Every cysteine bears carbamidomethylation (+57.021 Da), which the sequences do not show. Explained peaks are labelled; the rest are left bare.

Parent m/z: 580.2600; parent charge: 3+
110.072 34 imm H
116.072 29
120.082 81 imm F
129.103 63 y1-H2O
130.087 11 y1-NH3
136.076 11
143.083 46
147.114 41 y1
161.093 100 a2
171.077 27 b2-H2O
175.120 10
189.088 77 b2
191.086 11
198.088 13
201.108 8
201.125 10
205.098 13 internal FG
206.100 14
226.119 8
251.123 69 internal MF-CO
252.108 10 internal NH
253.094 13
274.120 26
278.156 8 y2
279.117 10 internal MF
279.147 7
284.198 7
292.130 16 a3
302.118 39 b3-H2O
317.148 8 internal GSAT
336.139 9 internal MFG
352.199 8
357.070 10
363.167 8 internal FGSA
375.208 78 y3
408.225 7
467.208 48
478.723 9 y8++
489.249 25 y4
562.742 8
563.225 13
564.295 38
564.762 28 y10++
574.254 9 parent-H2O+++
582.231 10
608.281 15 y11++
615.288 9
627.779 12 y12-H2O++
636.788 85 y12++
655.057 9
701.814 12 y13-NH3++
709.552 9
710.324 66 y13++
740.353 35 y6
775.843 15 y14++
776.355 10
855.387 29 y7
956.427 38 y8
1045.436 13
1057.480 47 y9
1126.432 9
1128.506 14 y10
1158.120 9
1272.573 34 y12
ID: TSMFGSATTDNHNPMK 0.99
Modifications: none
Formula: C71H111N21O26S2
Theoretical neutral mass: 1737.7451 Da
Error: +7.5 ppm
Source protein: mRNA export factor RAE1 (RAE1, P78406)
Taxon: Homo sapiens
Precursor neutral mass: 1737.758 Da

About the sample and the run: Taxonomy: Homo sapiens. Fragmentation used: HCD.